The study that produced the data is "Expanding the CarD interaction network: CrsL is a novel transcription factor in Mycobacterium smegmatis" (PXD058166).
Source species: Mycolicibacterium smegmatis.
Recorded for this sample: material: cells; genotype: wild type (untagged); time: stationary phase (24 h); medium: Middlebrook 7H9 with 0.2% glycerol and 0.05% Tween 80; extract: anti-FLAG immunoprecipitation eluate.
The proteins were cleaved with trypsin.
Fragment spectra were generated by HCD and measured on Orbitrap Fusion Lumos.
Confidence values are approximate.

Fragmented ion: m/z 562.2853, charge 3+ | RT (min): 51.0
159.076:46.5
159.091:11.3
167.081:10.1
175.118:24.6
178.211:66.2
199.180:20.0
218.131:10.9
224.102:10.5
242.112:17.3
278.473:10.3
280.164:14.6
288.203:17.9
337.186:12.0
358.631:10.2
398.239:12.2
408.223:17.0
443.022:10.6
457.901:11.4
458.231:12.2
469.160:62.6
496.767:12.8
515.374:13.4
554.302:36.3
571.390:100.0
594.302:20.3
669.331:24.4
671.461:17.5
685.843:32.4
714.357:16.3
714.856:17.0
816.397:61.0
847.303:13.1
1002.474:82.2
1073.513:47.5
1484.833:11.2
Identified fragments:
- b2, 159.08
- imm. W, 159.09
- y1, 175.12
- int(GPS-H2O), 224.10
- int(GPS), 242.11
- y2, 288.20
- y4, 554.30
- y5, 669.33
- y11 2+, 685.84
- y12 2+, 714.36
- y12 2+ 13C, 714.86
- y6, 816.40
- y7, 1002.47
- y8, 1073.51
Match: SAVGPSLAWFDEHIR
Estimated probability: 0.99
Molecular formula: C77H113N21O22; Theoretical neutral mass: 1683.8369 Da; Error: -1.7 ppm; Species: Mycolicibacterium smegmatis